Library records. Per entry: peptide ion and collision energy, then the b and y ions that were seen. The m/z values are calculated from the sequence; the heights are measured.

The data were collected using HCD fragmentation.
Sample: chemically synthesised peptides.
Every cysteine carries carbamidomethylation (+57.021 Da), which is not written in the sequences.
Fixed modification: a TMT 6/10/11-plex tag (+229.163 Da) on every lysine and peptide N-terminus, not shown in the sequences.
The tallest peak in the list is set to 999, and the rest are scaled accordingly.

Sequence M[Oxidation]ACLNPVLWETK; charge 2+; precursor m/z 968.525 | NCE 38
376.276 -> 679 (y1)
377.206 -> 270 (b1)
448.243 -> 110 (b2)
477.323 -> 999 (y2)
551.329 -> 10 (y7++)
606.366 -> 539 (y3)
608.273 -> 160 (b3)
721.357 -> 90 (b4)
792.445 -> 679 (y4)
835.400 -> 250 (b5)
905.529 -> 430 (y5)
932.453 -> 30 (b6)
1004.598 -> 60 (y6)
1031.521 -> 50 (b7)
1101.651 -> 529 (y7)
1144.606 -> 40 (b8)
1215.693 -> 140 (y8)
1328.778 -> 80 (y9)
1488.808 -> 30 (y10)
1559.845 -> 40 (y11)

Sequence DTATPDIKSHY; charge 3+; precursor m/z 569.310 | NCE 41
182.081 -> 180 (y1)
319.140 -> 320 (y2)
345.197 -> 340 (b1)
406.172 -> 120 (y3)
438.761 -> 150 (y5++)
446.245 -> 529 (b2)
517.282 -> 989 (b3)
618.330 -> 999 (b4)
650.879 -> 480 (b8++)
694.395 -> 230 (b9++)
763.430 -> 170 (y4)
830.409 -> 859 (b6)
876.514 -> 80 (y5)
943.493 -> 110 (b7)
991.541 -> 50 (y6)
1088.594 -> 110 (y7)

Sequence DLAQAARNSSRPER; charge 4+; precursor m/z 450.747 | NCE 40
175.119 -> 809 (y1)
201.111 -> 30 (y3++)
279.161 -> 30 (y4++)
304.162 -> 60 (y2)
322.677 -> 50 (y5++)
334.513 -> 10 (y8+++)
345.197 -> 999 (b1)
358.192 -> 20 (y9+++)
366.193 -> 60 (y6++)
381.871 -> 20 (y10+++)
401.214 -> 450 (y3)
423.215 -> 150 (y7++)
424.557 -> 30 (y11+++)
448.236 -> 70 (y12+++)
458.281 -> 929 (b2)
467.258 -> 50 (b11+++)
478.280 -> 50 (b7++)
485.931 -> 360 (y13+++)
529.318 -> 549 (b3)
535.301 -> 50 (b8++)
542.623 -> 110 (b13+++)
572.302 -> 50 (y10++)
578.817 -> 20 (b9++)
622.333 -> 40 (b10++)
636.332 -> 30 (y11++)
657.377 -> 150 (b4)
671.850 -> 50 (y12++)
728.414 -> 50 (b5)

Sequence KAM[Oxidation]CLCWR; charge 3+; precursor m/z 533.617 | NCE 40
175.119 -> 999 (y1)
294.218 -> 230 (b1++)
329.736 -> 210 (b2++)
361.198 -> 160 (y2)
403.254 -> 90 (b3++)
483.269 -> 300 (b4++)
521.229 -> 150 (y3)
539.811 -> 70 (b5++)
587.428 -> 50 (b1)
634.313 -> 440 (y4)
794.344 -> 340 (y5)

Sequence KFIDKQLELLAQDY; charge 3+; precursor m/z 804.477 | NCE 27
182.081 -> 200 (y1)
297.108 -> 314 (y2)
424.294 -> 57 (b3++)
425.167 -> 285 (y3)
481.807 -> 314 (b4++)
496.204 -> 143 (y4)
609.288 -> 57 (y5)
660.436 -> 57 (b5++)
724.466 -> 114 (b6++)
781.008 -> 171 (b7++)
845.529 -> 514 (b8++)
902.071 -> 656 (b9++)
958.613 -> 999 (b10++)
994.132 -> 999 (b11++)
1058.161 -> 314 (b12++)
1115.674 -> 171 (b13++)
1449.815 -> 29 (y10)